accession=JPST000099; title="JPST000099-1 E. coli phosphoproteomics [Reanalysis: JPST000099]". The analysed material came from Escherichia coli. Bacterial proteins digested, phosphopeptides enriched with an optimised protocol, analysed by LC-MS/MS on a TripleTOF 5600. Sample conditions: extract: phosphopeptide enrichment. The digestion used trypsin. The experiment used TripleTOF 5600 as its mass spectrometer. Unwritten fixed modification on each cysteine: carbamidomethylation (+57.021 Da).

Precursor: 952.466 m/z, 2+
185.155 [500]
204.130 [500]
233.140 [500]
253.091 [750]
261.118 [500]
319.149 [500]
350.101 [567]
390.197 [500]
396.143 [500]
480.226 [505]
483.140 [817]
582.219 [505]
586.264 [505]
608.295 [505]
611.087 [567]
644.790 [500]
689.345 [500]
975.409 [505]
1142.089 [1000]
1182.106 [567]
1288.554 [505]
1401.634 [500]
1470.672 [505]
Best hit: DHDDVQQHVDVLLADGK - 90%
Matched intensity: 36%
Bonds covered: 7 of 16
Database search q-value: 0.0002
Source protein: Transcriptional regulator ModE (modE, P0A9G9)
Protein positions: 139-155
Protein's organism: Escherichia coli
Measured neutral mass: 1902.917 Da
Order not shown by the fragments: D1-H2, Q6-H8, V9-V11, A14-K17
Peak assignments:
| m/z | ion |
|---|---|
| 390.197 | y(4) |
| 253.091 | b(2) |
| 483.140 | b(4) |
| 582.219 | b(5) |
| 975.409 | b(8) |
| 1288.554 | b(11) |
| 644.790 | b(11) 2+ |
| 1401.634 | b(12) |